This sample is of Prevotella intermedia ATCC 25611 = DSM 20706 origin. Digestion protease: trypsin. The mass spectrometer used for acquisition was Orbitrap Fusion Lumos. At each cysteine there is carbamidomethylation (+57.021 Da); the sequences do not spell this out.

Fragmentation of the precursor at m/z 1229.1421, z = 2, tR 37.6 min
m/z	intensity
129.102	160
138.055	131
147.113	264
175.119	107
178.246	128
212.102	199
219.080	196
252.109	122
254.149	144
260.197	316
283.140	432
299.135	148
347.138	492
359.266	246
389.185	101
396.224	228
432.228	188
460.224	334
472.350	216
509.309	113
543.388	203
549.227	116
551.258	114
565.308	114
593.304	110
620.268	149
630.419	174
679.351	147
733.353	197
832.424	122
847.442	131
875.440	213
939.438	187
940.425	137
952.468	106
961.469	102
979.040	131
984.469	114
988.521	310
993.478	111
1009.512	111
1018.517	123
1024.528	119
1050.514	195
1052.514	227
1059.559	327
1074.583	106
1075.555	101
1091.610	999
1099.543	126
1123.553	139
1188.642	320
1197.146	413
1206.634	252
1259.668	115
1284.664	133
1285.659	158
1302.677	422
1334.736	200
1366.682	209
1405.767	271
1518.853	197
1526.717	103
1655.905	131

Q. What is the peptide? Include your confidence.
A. AM[Oxidation]QIIDNHLAKDPNSYSALVLK 0.99

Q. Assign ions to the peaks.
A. 129.102 = y1-H2O+, 147.113 = y1+, 212.102 = internal-PN, 219.080 = b2+, 252.109 = internal-NH, 260.197 = y2+, 283.140 = b3-CH4SO+, 299.135 = internal-PNS, 347.138 = b3+, 359.266 = y3+, 389.185 = internal-M[Oxidation]QI, 396.224 = b4-CH4SO+, 432.228 = a4+, 460.224 = b4+, 472.350 = y4+, 509.309 = b5-CH4SO+, 543.388 = y5+, 549.227 = internal-PNSYS, 620.268 = internal-PNSYSA, 630.419 = y6+, 875.440 = b8-CH4SO+, 939.438 = b8+, 984.469 = b18-H2O++, 988.521 = b9-CH4SO+, 993.478 = b18++, 1024.528 = a9+, 1052.514 = b9+, 1059.559 = b10-CH4SO+, 1074.583 = y10-NH3+, 1091.610 = y10+, 1099.543 = b20++, 1123.553 = b10+, 1197.146 = precursor-CH4SO++, 1206.634 = y11+, 1302.677 = b12-CH4SO+, 1334.736 = y12+, 1366.682 = b12+, 1405.767 = y13+, 1518.853 = y14+, 1655.905 = y15+